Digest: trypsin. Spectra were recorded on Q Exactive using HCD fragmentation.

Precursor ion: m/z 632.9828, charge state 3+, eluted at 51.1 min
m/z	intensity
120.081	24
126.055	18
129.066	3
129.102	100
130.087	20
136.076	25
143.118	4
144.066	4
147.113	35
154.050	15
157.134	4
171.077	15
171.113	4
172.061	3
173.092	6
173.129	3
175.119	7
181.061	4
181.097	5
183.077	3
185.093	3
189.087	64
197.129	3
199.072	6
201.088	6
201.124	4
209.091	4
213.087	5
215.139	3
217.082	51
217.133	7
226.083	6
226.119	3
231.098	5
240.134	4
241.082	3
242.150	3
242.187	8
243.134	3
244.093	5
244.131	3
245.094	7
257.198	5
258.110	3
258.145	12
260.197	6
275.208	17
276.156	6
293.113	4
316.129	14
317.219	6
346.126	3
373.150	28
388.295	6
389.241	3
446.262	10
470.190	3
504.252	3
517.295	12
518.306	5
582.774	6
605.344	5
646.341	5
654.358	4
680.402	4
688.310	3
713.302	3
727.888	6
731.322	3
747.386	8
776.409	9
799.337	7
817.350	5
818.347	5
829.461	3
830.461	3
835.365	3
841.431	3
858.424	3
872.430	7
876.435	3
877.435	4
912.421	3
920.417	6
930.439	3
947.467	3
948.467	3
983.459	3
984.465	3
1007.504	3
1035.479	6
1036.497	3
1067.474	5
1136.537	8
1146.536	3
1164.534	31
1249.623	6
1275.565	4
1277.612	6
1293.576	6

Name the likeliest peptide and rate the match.
SEEPFGDRDLAYEIKK
Certainty: very strong

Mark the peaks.
129.102: y1-H2O, 189.087: a2, 217.082: b2, 147.113: y1, 136.076: immonium Y, 120.081: immonium F, 130.087: y1-NH3, 275.208: y2, 776.409: y13++, 199.072: b2-H2O, 388.295: y3, 727.888: y12++, 257.198: y2-H2O, 654.358: y11++, 680.402: y5, 346.126: b3, 688.310: PFGDRD internal

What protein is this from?
Small ribosomal subunit protein bS6 (rpsF, Q73M32), residues 37 to 52.